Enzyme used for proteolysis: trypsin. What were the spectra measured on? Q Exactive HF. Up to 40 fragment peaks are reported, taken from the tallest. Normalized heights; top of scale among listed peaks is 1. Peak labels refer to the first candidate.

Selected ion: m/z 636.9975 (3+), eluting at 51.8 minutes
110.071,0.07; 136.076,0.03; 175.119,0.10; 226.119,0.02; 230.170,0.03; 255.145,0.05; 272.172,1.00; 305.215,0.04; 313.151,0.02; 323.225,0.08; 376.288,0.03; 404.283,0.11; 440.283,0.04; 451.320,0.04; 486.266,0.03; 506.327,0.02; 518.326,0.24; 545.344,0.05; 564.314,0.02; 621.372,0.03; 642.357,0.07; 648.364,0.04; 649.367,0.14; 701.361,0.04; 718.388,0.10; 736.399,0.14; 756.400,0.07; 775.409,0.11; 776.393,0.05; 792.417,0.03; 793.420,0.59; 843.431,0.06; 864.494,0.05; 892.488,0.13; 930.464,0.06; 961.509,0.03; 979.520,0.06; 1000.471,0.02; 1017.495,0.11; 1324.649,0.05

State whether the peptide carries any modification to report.
Yes, it carries a TMTpro tag on the N-terminus.

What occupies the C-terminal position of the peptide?
R = arginine.

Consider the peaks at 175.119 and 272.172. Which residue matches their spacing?
That is a gap of 97.053, so it matches proline (P) (residue mass 97.053).

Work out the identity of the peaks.
- y_1, 175.119
- y_2, 272.172
- y_4, 486.266
- y_6, 642.357
- y_7, 756.400
- y_8, 843.431
- y_9, 930.464
- y_10, 1017.495
- b_1, 404.283
- b_2, 518.326
- b_3, 649.367
- b_4, 736.399
- b_5, 793.420
- b_6, 892.488
- b_7, 979.520
- b_11, 1324.649
- y_2-NH3, 255.145
- y_10-NH3, 1000.471
- b_4-H2O, 718.388
- b_5-H2O, 775.409
- b_5-NH3, 776.393
- b_7-H2O, 961.509
- a_1, 376.288
- a_3, 621.372
- a_6, 864.494
- tag ion, 305.215

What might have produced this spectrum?
(tmtpro)-VNMSGVSSSNGVVDPR [confident, 99%]